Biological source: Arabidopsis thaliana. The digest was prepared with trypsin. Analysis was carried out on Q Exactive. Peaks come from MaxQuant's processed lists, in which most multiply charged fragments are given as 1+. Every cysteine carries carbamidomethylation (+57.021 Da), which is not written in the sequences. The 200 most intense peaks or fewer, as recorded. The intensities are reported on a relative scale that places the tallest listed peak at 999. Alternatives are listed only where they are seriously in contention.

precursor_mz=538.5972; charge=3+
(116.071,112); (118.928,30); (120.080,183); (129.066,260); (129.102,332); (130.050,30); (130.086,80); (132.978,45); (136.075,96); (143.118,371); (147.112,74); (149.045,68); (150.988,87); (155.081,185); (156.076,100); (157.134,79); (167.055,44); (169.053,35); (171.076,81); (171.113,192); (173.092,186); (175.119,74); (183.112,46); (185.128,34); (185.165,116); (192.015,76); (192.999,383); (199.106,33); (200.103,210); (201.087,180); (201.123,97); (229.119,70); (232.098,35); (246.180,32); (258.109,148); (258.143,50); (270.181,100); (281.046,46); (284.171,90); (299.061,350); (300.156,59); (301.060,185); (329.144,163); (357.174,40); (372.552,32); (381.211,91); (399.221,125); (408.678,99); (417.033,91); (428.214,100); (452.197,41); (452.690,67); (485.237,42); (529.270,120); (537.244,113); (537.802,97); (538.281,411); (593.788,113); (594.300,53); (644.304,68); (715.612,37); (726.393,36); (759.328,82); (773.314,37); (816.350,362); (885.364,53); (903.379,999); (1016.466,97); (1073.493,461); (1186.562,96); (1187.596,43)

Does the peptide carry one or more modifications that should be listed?
No, nothing to report.

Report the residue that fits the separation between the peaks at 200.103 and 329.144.
Taking the difference yields 129.041, in agreement with glutamate (E), residue mass 129.043.

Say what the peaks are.
903.379 (y9) | 1073.493 (y11) | 143.118 (internal IG-CO) | 816.350 (y8) | 129.102 (y1-H2O) | 129.066 (b2) | 200.103 (b3) | 171.113 (internal IG) | 173.092 (internal AE-CO) | 201.087 (internal AE) | 329.144 (b4) | 258.109 (internal GAE) | 399.221 (internal EVIG) | 529.270 (y5) | 593.788 (y12++) | 428.214 (b5) | 270.181 (internal VIG) | 408.678 (y8++) | 1016.466 (y10) | 201.123 (internal IS) | 1186.562 (y12) | 284.171 (y2) | 759.328 (y7) | 130.086 (y1-NH3) | 147.112 (y1) | 229.119 (internal EV) | 644.304 (y6) | 300.156 (internal AEV) | 885.364 (y9-H2O) | 258.143 (internal GIS) | 183.112 (internal IS-H2O) | 452.197 (y9++) | 357.174 (internal GAEV)

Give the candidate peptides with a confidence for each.
AGAEVIGISGDDSASHK
Conf.: 0.99
Competing matches: none found

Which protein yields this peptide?
Peroxiredoxin Q, chloroplastic (PRXQ, Q9LU86), residues 128 to 144; the same sequence is also encoded elsewhere (other genes: 2).

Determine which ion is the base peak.
Peak m/z 903.379 -> y9: the last 9 residues (SGDDSASHK), charge 1+.